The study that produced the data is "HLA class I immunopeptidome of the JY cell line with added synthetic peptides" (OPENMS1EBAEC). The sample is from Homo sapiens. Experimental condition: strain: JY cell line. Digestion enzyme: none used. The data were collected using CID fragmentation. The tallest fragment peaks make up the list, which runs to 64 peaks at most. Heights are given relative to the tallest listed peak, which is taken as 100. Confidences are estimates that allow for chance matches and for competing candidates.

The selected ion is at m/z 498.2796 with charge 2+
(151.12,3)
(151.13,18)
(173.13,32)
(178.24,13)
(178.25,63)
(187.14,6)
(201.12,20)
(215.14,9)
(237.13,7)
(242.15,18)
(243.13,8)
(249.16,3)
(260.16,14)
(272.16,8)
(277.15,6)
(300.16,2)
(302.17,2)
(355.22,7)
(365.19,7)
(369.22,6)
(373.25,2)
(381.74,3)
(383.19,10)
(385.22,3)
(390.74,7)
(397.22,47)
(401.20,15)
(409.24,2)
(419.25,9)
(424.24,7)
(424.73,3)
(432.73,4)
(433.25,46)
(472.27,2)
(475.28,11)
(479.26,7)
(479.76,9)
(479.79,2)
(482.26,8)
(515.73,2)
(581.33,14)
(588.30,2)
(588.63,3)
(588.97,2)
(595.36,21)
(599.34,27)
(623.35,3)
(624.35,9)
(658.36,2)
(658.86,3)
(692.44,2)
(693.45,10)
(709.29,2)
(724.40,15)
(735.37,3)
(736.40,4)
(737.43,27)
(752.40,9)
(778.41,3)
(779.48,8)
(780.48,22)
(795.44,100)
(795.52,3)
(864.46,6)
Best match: SIAEVVHQL
Conf.: 99%
Other contenders: none close
PTMs: none; Chemical formula: C44H74N12O14; Theoretical neutral mass: 994.5447 Da; Matched intensity: 53%; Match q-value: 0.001; From protein: Cyclin-G-associated kinase (GAK, O14976); Location: 305-313; Taxon: Homo sapiens
Explained peaks: 795.44 [y7] | 397.22 [y3] | 173.13 [a2] | 599.34 [b6] | 595.36 [y5] | 201.12 [b2] | 242.15 [y2-H2O] | 724.40 [y6] | 401.20 [b4] | 260.16 [y2] | 581.33 [b6-H2O] | 383.19 [b4-H2O] | 482.26 [b5-H2O] | 243.13 [y2-NH3] | 272.16 [b3] | 365.19 [internal VHQ] | 479.26 [y4-NH3] | 237.13 [internal VH] | 864.46 [b8] | 432.73 [b8 2+] | 736.40 [b7] | 778.41 [y7-NH3] | 300.16 [internal AEV]